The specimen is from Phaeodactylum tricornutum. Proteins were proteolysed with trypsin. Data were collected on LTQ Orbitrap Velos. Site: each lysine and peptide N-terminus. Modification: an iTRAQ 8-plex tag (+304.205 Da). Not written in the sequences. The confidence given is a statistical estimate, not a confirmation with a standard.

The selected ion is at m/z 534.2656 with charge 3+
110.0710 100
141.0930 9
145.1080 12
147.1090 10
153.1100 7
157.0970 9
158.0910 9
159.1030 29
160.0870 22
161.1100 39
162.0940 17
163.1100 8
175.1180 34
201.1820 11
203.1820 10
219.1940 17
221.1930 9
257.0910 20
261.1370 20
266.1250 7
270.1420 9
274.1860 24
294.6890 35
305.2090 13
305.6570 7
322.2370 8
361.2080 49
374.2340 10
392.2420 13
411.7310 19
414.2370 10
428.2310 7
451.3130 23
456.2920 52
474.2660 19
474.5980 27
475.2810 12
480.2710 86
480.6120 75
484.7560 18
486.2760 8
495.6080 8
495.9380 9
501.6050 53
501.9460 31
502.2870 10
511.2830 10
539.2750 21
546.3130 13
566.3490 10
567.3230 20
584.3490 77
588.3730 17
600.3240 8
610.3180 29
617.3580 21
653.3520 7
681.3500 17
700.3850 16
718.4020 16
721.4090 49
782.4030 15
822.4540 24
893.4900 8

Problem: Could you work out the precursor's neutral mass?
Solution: Using (m/z − 1.00728) × 3, the mass is 1599.775 Da.

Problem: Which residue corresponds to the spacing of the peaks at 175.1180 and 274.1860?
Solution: Gap of 99.0680 observed, consistent with residue mass 99.0684 for valine (V).

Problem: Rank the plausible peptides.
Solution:
1. SM(+15.99)AATHQIS(+79.97)VR (near certain)

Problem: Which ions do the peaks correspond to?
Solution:
110.07 → immonium H
584.35 → y5-H3PO4+
501.61 → precursor-H3PO4+++
456.29 → y4-H3PO4+
361.21 → y6-H3PO4++
721.41 → y6-H3PO4+
175.12 → y1+
610.32 → b3+
274.19 → y2+
822.45 → y7-H3PO4+
539.28 → b2+
411.73 → y7-H3PO4++
681.35 → b4+
718.40 → b5-CH4SO+
782.40 → b5+
392.24 → b1+
305.21 → cleaved tag
546.31 → b3-CH4SO+
475.28 → b2-CH4SO+
511.28 → a2+
158.09 → y1-NH3+
893.49 → y8-H3PO4+
653.35 → a4+
266.13 → int. HQ

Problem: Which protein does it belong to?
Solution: Large ribosomal subunit protein mL43 (PTTT1_LOCUS11191, A0A8J9T196), residues 65 to 75.

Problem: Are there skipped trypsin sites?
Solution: No missed sites.

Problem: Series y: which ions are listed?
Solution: y1 and y2.